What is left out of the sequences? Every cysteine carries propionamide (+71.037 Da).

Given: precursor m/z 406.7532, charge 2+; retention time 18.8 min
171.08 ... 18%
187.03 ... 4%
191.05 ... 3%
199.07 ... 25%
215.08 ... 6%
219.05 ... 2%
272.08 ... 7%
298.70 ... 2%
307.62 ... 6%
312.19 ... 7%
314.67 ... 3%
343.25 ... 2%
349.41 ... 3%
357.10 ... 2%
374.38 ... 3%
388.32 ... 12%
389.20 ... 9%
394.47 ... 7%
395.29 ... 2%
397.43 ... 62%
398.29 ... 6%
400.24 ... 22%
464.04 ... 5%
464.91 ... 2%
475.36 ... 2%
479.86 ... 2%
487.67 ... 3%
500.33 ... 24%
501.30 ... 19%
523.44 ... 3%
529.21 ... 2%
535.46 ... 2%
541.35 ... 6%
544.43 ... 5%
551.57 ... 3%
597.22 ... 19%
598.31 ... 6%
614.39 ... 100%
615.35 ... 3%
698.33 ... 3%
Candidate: VVLTQPR
Assignment confidence: almost certain, 99%
Modifications: none
Molecular formula: C36H65N11O10
Calculated monoisotopic mass: 811.4916 Da
Matched intensity: 64%
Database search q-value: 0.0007
Order not fixed by the main ion series: P6-R7
Assignments: {"171.08": "a2", "199.07": "b2", "272.08": "y2", "312.19": "b3", "397.43": "prec-H2O^2+", "400.24": "y3", "501.30": "y4", "541.35": "b5", "614.39": "y5", "615.35": "y5 isotope"}

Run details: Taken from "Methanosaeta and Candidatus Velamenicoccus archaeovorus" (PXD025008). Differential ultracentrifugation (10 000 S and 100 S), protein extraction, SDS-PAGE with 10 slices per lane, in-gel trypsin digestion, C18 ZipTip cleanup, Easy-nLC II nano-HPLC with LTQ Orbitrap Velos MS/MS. Recorded for this sample: run type: fraction series; organism: Methanosaeta and Candidatus Velamenicoccus archaeovorus (enrichment culture); material: cells; medium: methanogenic medium with limonene as carbon source; extract: 10 000 S pellet (10kS cells); fraction: gel slice 02. Proteins were proteolysed with trypsin. MS2 spectra: CID, acquired on LTQ Orbitrap Velos. Fragments were measured at unit resolution, so match them within 0.5 m/z.